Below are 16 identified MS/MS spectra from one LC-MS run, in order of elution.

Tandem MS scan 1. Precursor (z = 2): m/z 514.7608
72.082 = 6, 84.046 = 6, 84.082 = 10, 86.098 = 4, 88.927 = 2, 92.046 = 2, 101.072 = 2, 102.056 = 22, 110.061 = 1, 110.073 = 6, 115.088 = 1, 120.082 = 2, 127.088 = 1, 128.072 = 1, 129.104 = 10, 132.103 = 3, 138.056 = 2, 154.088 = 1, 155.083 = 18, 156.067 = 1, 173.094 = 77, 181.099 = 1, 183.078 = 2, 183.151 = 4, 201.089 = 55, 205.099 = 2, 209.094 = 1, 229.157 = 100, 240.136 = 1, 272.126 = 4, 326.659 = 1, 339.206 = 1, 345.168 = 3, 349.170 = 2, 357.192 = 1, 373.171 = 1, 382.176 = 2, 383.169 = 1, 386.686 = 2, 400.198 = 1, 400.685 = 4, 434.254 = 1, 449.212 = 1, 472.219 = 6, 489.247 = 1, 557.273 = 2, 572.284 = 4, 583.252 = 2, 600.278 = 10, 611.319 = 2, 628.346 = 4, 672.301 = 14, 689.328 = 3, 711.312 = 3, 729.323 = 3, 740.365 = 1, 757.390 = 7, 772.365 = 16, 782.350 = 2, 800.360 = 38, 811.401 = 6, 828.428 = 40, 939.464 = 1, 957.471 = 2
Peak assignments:
84.05: immonium E-H2O
86.10: immonium L/I
101.07: immonium Q
102.06: immonium E
132.10: y1+
173.09: a2+
183.08: b2-H2O+
201.09: b2+
229.16: y2+
272.13: b3+
339.21: y3-H2O+
357.19: internal-AER
400.20: internal-RDQ
400.69: b7++
449.21: b8++
472.22: internal-AERD
557.27: b5+
611.32: y5-NH3+
628.35: y5+
672.30: b6+
740.37: y6-NH3+
757.39: y6+
772.37: a7+
782.35: b7-H2O+
800.36: b7+
811.40: y7-NH3+
828.43: y7+
939.46: y8-H2O+
957.47: y8+
Interpretation: AEAERDQPL
Match probability: 99%
Matched intensity: 79%

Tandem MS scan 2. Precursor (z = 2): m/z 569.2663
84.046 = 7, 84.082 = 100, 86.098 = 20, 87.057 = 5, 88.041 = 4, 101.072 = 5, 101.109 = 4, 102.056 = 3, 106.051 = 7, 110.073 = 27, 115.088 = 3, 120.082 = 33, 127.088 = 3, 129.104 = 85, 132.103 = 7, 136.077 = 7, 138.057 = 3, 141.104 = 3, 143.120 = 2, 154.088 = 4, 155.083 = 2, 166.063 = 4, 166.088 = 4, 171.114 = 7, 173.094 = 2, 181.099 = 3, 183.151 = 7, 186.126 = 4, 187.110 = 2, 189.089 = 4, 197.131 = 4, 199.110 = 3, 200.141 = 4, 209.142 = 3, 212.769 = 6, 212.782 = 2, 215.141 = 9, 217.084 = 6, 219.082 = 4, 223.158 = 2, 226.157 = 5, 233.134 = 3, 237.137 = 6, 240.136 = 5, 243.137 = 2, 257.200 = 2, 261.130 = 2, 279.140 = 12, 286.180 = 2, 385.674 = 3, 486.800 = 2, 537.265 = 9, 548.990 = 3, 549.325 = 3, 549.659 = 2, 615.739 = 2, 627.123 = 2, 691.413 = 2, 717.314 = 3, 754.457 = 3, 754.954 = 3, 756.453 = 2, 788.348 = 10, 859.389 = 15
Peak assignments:
84.05: immonium E-H2O
84.08: immonium K-NH3
86.10: immonium L/I
88.04: immonium D
101.07: immonium Q
101.11: a1+
102.06: immonium E
132.10: y1+
215.14: y2-CH4SO+
240.14: b2-H2O+
261.13: y2-H2O+
279.14: y2+
286.18: y3-CH4SO+
385.67: b7-H2O++
537.27: parent-CH4SO++
717.31: b6+
788.35: b7+
859.39: b8+
Interpretation: KEQDDTAAM[+15.9949]L
Match probability: 90%
Matched intensity: 42%

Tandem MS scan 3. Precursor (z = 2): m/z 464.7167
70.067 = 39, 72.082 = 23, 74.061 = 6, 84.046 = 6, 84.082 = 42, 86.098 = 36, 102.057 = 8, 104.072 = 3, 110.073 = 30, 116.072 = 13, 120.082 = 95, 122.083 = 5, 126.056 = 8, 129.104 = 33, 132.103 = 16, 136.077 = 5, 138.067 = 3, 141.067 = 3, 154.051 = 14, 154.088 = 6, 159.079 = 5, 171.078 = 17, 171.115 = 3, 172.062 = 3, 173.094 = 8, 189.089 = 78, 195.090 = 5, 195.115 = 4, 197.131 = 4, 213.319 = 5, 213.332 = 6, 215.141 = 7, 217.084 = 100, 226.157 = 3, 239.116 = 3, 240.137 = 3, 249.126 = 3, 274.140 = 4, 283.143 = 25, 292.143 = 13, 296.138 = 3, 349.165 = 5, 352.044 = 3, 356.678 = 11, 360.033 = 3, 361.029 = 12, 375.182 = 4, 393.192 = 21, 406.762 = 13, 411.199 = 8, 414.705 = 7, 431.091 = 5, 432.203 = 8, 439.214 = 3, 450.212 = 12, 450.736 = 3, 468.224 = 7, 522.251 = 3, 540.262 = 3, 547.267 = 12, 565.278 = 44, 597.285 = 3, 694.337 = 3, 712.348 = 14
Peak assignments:
70.07: immonium P
74.06: immonium T
84.05: immonium E-H2O
102.06: immonium E
110.07: immonium H
116.07: y1+
120.08: immonium F
141.07: internal-TG-H2O
159.08: internal-TG
173.09: y2+
189.09: a2+
195.09: internal-GH
217.08: b2+
239.12: internal-HT
274.14: y3+
283.14: y6++
292.14: internal-PGH
296.14: internal-GHT
356.68: y7++
393.19: y4-H2O+
411.20: y4+
439.21: internal-FPGH
450.21: y5-H2O+
468.22: y5+
547.27: y6-H2O+
565.28: y6+
694.34: y7-H2O+
712.35: y7+
Interpretation: SEFPGHTGP
Match probability: 99%
Matched intensity: 64%

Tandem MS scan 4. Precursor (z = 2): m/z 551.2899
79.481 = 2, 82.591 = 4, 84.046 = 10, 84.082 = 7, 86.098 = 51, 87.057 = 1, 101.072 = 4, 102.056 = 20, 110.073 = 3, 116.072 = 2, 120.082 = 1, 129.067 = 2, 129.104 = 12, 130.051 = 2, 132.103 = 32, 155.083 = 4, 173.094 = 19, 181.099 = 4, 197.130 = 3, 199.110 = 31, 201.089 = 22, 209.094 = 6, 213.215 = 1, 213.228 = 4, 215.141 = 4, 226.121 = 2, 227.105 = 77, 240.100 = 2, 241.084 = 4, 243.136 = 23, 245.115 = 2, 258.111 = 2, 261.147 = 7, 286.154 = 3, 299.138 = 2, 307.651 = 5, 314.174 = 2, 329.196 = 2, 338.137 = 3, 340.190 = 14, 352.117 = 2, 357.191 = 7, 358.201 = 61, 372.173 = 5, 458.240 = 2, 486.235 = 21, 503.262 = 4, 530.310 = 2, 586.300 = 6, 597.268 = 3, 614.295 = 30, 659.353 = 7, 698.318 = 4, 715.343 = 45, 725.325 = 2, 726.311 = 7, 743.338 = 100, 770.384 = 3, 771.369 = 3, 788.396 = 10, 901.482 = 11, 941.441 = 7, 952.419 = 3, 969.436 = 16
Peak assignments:
84.05: immonium E-H2O
86.10: immonium L/I
87.06: immonium N
101.07: immonium Q
102.06: immonium E
132.10: y1+
173.09: a2+
201.09: b2+
314.17: b3+
530.31: y4+
659.35: y5+
770.38: y6-H2O+
771.37: y6-NH3+
788.40: y6+
901.48: y7+
Interpretation: AELEERQNL
Match probability: 90%
Matched intensity: 26%

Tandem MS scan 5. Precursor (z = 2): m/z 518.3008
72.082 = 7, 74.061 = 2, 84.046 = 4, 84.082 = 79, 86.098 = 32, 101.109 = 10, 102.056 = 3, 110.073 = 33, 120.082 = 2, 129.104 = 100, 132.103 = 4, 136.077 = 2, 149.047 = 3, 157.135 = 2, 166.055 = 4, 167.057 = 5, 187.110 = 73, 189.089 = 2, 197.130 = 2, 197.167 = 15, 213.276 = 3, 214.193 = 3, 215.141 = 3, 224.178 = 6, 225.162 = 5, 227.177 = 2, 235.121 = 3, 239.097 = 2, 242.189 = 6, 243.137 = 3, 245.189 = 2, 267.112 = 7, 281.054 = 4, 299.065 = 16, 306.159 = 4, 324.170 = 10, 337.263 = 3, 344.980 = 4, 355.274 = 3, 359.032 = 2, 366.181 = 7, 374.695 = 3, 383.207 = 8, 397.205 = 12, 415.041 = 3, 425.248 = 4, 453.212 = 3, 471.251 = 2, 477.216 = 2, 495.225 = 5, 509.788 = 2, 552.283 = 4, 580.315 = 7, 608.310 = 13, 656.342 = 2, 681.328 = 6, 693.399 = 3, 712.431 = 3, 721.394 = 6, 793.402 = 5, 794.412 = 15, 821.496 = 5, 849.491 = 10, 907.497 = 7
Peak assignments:
72.08: immonium V
84.05: immonium E-H2O
84.08: immonium K-NH3
86.10: immonium L/I
101.11: a1+
102.06: immonium E
110.07: immonium H
187.11: y2+
214.19: a2+
224.18: b2-H2O+
225.16: b2-NH3+
242.19: b2+
306.16: y3-H2O+
324.17: y3+
337.26: b3-H2O+
355.27: b3+
366.18: internal-VEH
425.25: b7++
453.21: y4+
471.25: internal-LEVE
495.23: internal-EVEH
509.79: parent-NH3++
552.28: y5+
681.33: y6+
712.43: b6+
794.41: y7+
821.50: a7+
849.49: b7+
907.50: y8+
Interpretation: KLLEVEHPA
Match probability: 99%
Matched intensity: 57%

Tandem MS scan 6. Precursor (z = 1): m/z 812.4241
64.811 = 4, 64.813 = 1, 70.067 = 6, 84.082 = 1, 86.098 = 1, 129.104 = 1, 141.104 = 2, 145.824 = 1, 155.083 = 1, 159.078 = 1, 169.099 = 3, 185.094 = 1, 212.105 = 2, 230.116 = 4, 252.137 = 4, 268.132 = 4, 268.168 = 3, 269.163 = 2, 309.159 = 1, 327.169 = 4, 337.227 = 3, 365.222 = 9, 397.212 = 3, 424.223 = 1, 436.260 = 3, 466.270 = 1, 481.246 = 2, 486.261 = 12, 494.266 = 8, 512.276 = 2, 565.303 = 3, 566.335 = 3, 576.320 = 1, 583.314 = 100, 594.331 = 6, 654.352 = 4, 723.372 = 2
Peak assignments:
70.07: immonium P
86.10: immonium L/I
141.10: internal-AP-CO
155.08: internal-PG
159.08: b2+
169.10: internal-AP
230.12: b3+
252.14: internal-PPG
268.17: internal-PGL
309.16: b4-H2O+
327.17: b4+
365.22: internal-PPGL
397.21: internal-PGLE
424.22: b5+
481.25: b6+
486.26: y5+
494.27: internal-PPGLE
565.30: y6-H2O+
566.34: a7+
576.32: b7-H2O+
583.31: y6+
594.33: b7+
654.35: y7+
723.37: b8+
Interpretation: SAAPPGLEA
Match probability: 99%
Matched intensity: 87%

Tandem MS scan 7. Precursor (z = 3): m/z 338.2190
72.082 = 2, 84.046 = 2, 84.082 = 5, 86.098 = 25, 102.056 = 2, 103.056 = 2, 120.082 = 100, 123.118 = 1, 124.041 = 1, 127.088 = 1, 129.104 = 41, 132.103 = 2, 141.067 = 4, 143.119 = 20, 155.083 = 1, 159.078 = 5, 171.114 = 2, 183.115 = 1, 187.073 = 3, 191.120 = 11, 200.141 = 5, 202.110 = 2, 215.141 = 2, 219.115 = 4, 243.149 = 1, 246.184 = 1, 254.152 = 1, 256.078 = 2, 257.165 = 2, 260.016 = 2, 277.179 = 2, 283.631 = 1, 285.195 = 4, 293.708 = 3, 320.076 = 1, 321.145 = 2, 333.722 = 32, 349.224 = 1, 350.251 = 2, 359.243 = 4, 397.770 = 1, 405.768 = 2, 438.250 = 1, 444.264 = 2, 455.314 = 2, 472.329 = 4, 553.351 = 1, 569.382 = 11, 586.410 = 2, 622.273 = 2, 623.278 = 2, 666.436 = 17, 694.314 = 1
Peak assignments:
84.08: immonium K-NH3
86.10: immonium L/I
120.08: immonium F
132.10: y1+
191.12: a2+
200.14: internal-AK
219.12: b2+
285.20: y5++
333.72: y6++
359.24: y3+
397.77: y7++
444.26: b4+
472.33: y4+
569.38: y5+
666.44: y6+
Interpretation: FAKPPLRAL
Match probability: 99%
Matched intensity: 64%

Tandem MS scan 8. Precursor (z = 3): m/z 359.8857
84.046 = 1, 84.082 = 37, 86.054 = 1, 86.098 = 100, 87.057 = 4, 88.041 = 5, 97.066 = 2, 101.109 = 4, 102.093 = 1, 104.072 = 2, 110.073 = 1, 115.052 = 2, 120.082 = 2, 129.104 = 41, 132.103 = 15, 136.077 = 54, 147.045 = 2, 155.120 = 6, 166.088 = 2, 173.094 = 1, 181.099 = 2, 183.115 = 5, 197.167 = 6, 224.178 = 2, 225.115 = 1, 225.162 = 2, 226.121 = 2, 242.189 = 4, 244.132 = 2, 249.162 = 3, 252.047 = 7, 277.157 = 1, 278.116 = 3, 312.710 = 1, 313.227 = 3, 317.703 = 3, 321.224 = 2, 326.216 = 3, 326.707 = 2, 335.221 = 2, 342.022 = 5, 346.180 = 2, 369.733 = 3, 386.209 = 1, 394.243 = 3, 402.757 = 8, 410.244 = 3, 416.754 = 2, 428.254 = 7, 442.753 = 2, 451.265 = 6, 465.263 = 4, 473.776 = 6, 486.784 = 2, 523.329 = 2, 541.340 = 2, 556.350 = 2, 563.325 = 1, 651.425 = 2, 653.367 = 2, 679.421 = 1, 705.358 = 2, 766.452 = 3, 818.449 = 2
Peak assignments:
84.08: immonium K-NH3
86.10: immonium L/I
87.06: immonium N
88.04: immonium D
101.11: a1+
132.10: y1+
136.08: immonium Y
224.18: b2-H2O+
225.16: b2-NH3+
242.19: b2+
244.13: internal-DK
249.16: internal-LY-CO
277.16: internal-LY
278.12: internal-YN
313.23: b3+
326.22: b6-H2O++
326.71: b6-NH3++
335.22: b6++
410.24: b4-H2O+
416.75: b7++
428.25: b4+
465.26: b8-NH3++
473.78: b8++
556.35: b5+
651.43: b6-H2O+
818.45: y7-H2O+
Interpretation: KLADKLYNL
Match probability: 99%
Matched intensity: 66%

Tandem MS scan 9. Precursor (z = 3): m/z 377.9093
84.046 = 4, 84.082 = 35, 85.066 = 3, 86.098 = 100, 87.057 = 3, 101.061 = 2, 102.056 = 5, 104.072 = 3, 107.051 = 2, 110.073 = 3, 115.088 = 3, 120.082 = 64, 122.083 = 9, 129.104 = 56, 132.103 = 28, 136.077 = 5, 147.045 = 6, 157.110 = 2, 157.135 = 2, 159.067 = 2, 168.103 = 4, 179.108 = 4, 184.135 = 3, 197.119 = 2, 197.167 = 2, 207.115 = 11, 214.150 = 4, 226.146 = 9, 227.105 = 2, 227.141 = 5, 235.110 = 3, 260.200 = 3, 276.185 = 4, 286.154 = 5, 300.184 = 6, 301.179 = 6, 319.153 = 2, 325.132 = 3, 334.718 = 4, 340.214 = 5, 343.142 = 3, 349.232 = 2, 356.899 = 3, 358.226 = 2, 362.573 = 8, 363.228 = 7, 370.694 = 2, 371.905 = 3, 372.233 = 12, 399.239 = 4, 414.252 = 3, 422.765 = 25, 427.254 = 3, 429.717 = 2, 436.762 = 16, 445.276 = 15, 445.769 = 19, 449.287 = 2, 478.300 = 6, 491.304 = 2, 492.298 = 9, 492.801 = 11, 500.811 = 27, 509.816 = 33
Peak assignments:
84.05: immonium E-H2O
84.08: immonium K-NH3
86.10: immonium L/I
102.06: immonium E
120.08: immonium F
132.10: y1+
260.20: y2+
286.15: b2+
334.72: b5++
363.23: b6++
371.91: parent-H2O+++
372.23: parent-NH3+++
399.24: b3+
436.76: b7++
492.30: b8-NH3++
492.80: b8-NH3++ iso1
500.81: b8++
Interpretation: REILRGFKL
Match probability: 99%
Matched intensity: 52%

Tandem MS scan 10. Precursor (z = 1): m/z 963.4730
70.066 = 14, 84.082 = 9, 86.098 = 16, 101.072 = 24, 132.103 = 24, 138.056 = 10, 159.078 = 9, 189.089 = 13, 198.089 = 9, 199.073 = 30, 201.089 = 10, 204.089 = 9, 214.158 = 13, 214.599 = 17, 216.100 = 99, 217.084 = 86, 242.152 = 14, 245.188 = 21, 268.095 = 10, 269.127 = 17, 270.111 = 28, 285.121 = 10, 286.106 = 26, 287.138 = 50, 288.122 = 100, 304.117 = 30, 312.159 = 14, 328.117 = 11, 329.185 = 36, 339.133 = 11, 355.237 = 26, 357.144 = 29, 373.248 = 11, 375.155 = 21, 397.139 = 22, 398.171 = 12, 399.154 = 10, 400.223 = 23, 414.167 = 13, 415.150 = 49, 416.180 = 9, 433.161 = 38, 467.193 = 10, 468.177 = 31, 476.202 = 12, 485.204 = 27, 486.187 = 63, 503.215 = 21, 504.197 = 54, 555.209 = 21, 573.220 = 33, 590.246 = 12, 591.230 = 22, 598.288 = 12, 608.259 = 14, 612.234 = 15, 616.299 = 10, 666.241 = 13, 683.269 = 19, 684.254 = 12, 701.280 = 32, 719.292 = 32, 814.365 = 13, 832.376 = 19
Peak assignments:
86.10: immonium L/I
101.07: immonium Q
132.10: y1+
189.09: a2+
217.08: b2+
245.19: y2+
269.13: internal-ASQ-H2O
270.11: internal-SEA-H2O
287.14: internal-ASQ
288.12: internal-SEA
304.12: b3+
329.19: internal-SQI
355.24: y3-H2O+
373.25: y3+
375.16: internal-SEAS
400.22: internal-ASQI
415.15: b4-H2O+
416.18: internal-EASQ
433.16: b4+
476.20: a5+
486.19: b5-H2O+
504.20: b5+
573.22: b6-H2O+
591.23: b6+
701.28: b7-H2O+
719.29: b7+
814.37: b8-H2O+
832.38: b8+
Interpretation: SESEASQIL
Match probability: 99%
Matched intensity: 59%

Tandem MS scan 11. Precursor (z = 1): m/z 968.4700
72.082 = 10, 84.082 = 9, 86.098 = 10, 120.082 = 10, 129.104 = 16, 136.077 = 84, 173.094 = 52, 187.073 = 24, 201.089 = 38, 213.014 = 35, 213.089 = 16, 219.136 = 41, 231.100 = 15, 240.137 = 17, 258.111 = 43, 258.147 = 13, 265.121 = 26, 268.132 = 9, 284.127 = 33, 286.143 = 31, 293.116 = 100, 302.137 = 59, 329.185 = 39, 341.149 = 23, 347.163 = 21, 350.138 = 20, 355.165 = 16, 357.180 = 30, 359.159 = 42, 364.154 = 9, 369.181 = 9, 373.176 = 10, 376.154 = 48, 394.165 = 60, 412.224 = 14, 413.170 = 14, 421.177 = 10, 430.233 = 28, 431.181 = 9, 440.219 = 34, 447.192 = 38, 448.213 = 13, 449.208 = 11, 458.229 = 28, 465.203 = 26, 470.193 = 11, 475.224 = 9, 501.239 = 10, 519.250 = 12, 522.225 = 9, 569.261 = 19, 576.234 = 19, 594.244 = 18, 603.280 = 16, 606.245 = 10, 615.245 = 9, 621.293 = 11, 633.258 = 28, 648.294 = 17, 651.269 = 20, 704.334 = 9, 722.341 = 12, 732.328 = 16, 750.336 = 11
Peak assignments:
72.08: immonium V
86.10: immonium L/I
136.08: immonium Y
219.14: y2+
258.11: internal-AEG
265.12: a2+
268.13: internal-EGV-H2O
284.13: internal-ETA-H2O
286.14: internal-EGV
293.12: b2+
302.14: internal-ETA
357.18: internal-AEGV
359.16: internal-TAEG
373.18: internal-EGVS
394.17: b3+
431.18: internal-ETAE
447.19: b4-H2O+
465.20: b4+
576.23: b5-H2O+
594.24: b5+
633.26: b6-H2O+
651.27: b6+
722.34: a7+
732.33: b7-H2O+
750.34: b7+
Interpretation: YETAEGVSL
Match probability: 99%
Matched intensity: 52%

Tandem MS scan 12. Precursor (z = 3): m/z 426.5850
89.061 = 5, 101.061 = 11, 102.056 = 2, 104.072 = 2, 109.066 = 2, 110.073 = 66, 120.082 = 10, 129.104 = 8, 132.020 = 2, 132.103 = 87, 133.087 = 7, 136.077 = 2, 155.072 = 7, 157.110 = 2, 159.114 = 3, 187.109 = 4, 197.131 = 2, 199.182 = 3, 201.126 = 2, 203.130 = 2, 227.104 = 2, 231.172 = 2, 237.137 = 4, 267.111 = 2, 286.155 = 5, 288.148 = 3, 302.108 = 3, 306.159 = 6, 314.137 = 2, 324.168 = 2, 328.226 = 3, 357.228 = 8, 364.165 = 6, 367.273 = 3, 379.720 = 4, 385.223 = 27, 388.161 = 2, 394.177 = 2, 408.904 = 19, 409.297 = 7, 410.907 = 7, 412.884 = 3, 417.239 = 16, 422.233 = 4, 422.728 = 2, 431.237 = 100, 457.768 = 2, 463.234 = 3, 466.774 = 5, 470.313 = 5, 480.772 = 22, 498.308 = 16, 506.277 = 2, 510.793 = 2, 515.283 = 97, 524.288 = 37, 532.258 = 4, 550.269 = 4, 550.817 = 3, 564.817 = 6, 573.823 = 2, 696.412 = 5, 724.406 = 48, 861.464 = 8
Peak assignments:
102.06: immonium E
110.07: immonium H
132.10: y1+
159.11: internal-VS-CO
187.11: internal-VS
227.10: internal-PE
231.17: y2+
237.14: internal-HV
267.11: internal-EH
286.16: b2+
306.16: internal-HVS-H2O
324.17: internal-HVS
357.23: a3+
364.17: internal-PEH
385.22: b3+
422.23: b7-H2O++
422.73: b7-NH3++
431.24: b7++
463.23: internal-PEHV
470.31: a4+
480.77: b8++
498.31: b4+
515.28: b9-H2O++
524.29: b9++
550.27: internal-PEHVS
564.82: b10-H2O++
573.82: b10++
696.41: a6+
724.41: b6+
861.46: b7+
Interpretation: REVLPEHVSVL
Match probability: 99%
Matched intensity: 79%

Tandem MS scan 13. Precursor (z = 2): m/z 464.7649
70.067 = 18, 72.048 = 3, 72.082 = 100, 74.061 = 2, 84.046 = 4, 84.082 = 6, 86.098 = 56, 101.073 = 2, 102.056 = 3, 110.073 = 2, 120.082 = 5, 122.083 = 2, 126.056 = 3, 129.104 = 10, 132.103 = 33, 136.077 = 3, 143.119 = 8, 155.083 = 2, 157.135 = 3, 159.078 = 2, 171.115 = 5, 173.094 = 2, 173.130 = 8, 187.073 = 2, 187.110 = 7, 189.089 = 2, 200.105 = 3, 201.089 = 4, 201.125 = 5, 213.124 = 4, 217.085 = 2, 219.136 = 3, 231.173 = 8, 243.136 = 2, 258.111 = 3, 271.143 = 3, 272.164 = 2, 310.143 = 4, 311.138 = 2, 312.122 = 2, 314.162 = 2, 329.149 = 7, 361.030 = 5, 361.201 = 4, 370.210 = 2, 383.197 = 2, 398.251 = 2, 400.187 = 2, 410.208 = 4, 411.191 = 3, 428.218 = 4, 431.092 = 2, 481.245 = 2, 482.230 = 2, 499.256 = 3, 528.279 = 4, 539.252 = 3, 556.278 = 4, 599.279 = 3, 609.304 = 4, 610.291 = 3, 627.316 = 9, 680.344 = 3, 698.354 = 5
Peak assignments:
72.08: immonium V
84.05: immonium E-H2O
86.10: immonium L/I
101.07: a1+
102.06: immonium E
132.10: y1+
143.12: internal-AV-CO
171.12: internal-AV
173.09: internal-EA-CO
200.11: internal-AGA
201.09: internal-EA
231.17: y2+
258.11: b2+
271.14: internal-AGAA
311.14: b3-H2O+
312.12: b3-NH3+
329.15: b3+
410.21: b4-H2O+
411.19: b4-NH3+
428.22: b4+
481.25: b5-H2O+
482.23: b5-NH3+
499.26: b5+
528.28: a6+
539.25: b6-NH3+
556.28: b6+
609.30: b7-H2O+
610.29: b7-NH3+
627.32: b7+
680.34: b8-H2O+
698.35: b8+
Interpretation: QEAVAGAAVL
Match probability: 99%
Matched intensity: 70%

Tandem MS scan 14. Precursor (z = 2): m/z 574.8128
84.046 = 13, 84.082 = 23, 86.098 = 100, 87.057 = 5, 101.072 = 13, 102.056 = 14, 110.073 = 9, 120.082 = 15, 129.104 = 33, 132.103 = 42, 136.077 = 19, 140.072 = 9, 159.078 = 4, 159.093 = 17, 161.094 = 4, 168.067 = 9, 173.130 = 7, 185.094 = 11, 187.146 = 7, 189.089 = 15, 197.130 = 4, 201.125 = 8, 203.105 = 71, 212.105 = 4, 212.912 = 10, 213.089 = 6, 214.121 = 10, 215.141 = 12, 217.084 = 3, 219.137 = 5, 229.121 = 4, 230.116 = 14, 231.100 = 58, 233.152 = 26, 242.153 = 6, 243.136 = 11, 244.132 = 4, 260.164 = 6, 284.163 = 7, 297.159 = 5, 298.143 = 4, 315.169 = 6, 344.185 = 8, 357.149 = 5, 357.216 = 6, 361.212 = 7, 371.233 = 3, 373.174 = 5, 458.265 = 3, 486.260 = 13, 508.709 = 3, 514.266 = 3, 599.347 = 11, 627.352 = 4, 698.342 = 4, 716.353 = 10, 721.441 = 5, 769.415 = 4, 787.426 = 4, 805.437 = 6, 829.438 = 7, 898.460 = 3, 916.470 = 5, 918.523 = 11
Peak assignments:
84.05: immonium E-H2O
84.08: immonium K-NH3
86.10: immonium L/I
102.06: immonium E
132.10: y1+
161.09: internal-ST-CO
173.13: internal-IS-CO
189.09: internal-ST
201.13: internal-IS
203.11: a2+
213.09: b2-H2O+
215.14: y2-H2O+
229.12: internal-LD
231.10: b2+
233.15: y2+
243.14: internal-EL
244.13: internal-DK
344.19: b3+
357.22: internal-LDK
371.23: internal-KEI
373.17: internal-DKE
458.27: internal-KEIS
486.26: internal-ELDK
698.34: b6-H2O+
716.35: b6+
787.43: y7-H2O+
805.44: y7+
829.44: b7+
898.46: b8-H2O+
916.47: b8+
918.52: y8+
Interpretation: TELDKEISTL
Match probability: 99%
Matched intensity: 65%

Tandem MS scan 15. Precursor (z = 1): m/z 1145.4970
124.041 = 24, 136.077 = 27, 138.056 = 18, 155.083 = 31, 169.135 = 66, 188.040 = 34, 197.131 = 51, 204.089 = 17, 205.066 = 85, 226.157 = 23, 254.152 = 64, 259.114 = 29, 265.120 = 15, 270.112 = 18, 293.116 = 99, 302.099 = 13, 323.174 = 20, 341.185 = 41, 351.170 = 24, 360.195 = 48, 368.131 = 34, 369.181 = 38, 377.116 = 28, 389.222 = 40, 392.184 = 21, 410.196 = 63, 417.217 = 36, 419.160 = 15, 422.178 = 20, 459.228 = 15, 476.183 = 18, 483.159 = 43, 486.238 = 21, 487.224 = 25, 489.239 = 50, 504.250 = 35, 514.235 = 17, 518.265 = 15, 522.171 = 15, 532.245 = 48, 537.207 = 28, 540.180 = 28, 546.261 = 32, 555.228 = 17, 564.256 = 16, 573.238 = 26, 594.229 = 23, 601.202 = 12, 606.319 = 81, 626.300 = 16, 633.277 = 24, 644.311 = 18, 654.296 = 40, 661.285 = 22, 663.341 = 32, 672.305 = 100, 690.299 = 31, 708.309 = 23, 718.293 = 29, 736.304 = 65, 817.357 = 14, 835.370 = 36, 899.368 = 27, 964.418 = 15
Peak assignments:
136.08: immonium Y
205.07: b2+
254.15: internal-GPV
270.11: internal-DGP
360.20: internal-PVY
368.13: b3+
369.18: internal-DGPV
392.18: y3-H2O+
410.20: y3+
417.22: internal-GPVY
419.16: b4-CH4SO+
476.18: b5-CH4SO+
483.16: b4+
489.24: internal-PVYE
522.17: b5-H2O+
540.18: b5+
573.24: b6-CH4SO+
606.32: y5+
663.34: y6+
672.31: b7-CH4SO+
708.31: a7+
718.29: b7-H2O+
736.30: b7+
835.37: b8-CH4SO+
899.37: b8+
964.42: b9-CH4SO+
Interpretation: GM[+15.9949]YDGPVYEV
Match probability: 99%
Matched intensity: 49%

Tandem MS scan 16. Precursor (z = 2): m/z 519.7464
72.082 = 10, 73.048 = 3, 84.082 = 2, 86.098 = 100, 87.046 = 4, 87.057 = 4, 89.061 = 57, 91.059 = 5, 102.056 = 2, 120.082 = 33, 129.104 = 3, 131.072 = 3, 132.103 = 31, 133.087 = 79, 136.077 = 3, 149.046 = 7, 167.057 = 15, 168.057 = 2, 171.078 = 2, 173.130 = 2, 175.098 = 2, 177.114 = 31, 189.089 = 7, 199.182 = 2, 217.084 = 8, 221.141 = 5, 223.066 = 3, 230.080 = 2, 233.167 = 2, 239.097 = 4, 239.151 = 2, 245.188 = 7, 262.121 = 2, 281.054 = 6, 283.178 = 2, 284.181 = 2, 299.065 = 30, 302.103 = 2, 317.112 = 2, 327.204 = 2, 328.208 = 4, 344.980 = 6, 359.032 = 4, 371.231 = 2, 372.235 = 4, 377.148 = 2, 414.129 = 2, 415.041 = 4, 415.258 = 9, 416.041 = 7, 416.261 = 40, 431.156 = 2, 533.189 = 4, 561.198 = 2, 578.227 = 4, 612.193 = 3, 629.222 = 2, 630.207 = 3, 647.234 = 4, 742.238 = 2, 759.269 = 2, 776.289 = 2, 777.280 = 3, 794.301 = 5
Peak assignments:
86.10: immonium L/I
87.06: immonium N
102.06: immonium E
120.08: immonium F
132.10: y1+
189.09: a2+
217.08: b2+
245.19: y2+
317.11: internal-SND
377.15: internal-DNF
431.16: internal-SNDN
533.19: b5+
629.22: b6-H2O+
630.21: b6-NH3+
647.23: b6+
776.29: b7-H2O+
777.28: b7-NH3+
794.30: b7+
Interpretation: SESNDNFLL
Match probability: 99%
Matched intensity: 36%

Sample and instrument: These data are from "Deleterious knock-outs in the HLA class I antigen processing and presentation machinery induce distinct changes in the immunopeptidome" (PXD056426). The sample material stems from Homo sapiens. The study examines how knocking out single genes of the HLA class I antigen processing and presentation machinery (B2M, TAP1, TAP2, TAPBP, IRF2, PDIA3, ERAP1, GANAB, SPPL3, CANX, CALR) in isogenic HAP1 cells changes the presented immunopeptidome compared with wild type cells. Three biological replicates per clone were immunoprecipitated for HLA-I peptides and measured by DDA and DIA, alongside shotgun proteomics. HLA-I complexes immunoprecipitated with cross-linked W6/32 antibody from 10^8 cells, C18 desalting, iRT spike-in; Easy-nLC 1200 with 450 mm C18 column, 120 min gradient, Q Exactive HF-X, DDA Top20 and DIA. These are peptides measured without any protease digest. Fragmentation by HCD.